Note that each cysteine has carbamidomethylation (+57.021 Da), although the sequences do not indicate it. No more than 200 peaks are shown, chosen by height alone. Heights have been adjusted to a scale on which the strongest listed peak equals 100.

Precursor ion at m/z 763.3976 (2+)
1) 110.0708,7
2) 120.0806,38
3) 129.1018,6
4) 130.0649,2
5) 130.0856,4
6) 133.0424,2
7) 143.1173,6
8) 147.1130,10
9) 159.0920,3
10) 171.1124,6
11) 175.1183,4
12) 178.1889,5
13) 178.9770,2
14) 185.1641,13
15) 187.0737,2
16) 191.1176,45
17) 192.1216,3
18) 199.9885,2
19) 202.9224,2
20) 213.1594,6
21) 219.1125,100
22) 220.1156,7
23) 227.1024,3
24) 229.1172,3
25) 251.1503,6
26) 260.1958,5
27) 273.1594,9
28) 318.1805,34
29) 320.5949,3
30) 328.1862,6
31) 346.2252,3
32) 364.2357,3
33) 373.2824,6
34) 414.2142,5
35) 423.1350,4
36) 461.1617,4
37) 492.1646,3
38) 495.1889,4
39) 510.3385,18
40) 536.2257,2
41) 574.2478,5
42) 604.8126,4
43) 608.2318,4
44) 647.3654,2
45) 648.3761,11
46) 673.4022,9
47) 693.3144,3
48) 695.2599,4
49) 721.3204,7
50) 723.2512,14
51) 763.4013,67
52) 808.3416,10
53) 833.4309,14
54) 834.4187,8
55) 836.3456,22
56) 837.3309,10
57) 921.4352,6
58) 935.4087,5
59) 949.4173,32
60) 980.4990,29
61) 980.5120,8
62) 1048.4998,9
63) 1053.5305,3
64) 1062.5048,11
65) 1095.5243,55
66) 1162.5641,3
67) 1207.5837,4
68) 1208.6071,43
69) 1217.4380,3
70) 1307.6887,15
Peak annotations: [(147.1130, "y1 +K"), (260.1958, "y2 +L"), (373.2824, "y3 +L"), (510.3385, "y4 +H"), (673.4022, "y5 +Y"), (833.4309, "y6 +C"), (980.4990, "y7 +F"), (1095.5243, "y8 +D"), (1208.6071, "y9 +L"), (604.8126, "y9++"), (1307.6887, "y10 +V"), (219.1125, "b2 +FA"), (318.1805, "b3 +V"), (129.1018, "y1-H2O"), (130.0856, "y1-NH3"), (191.1176, "a2"), (143.1173, "internal AV-CO"), (171.1124, "internal AV"), (185.1641, "internal VL-CO"), (213.1594, "internal VL"), (229.1172, "internal LD"), (251.1503, "internal HL"), (328.1862, "internal VLD"), (364.2357, "internal HLL"), (414.2142, "internal YHL"), (423.1350, "internal DFC"), (461.1617, "internal CYH"), (110.0708, "H immonium"), (120.0806, "F immonium"), (133.0424, "C(cam) immonium"), (192.1216, "a2 M+1"), (220.1156, "b2 M+1")]
Candidates:
* FAVLDFCYHLLK (confidence 99%)
Mods: only the fixed ones; Explained intensity: 63%; Backbone bonds with an ion: 10 of 11; Precursor neutral mass: 1524.781 Da

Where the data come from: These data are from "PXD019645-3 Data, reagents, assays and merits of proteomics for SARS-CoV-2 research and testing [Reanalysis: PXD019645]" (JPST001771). Cell lysates digested, peptides fractionated into many fractions (possibly stable isotope labelled), analysed by LC-MS/MS on an Orbitrap Fusion Lumos; reanalysed with MaxQuant. For digestion, trypsin was used. Recorded on Orbitrap Fusion Lumos.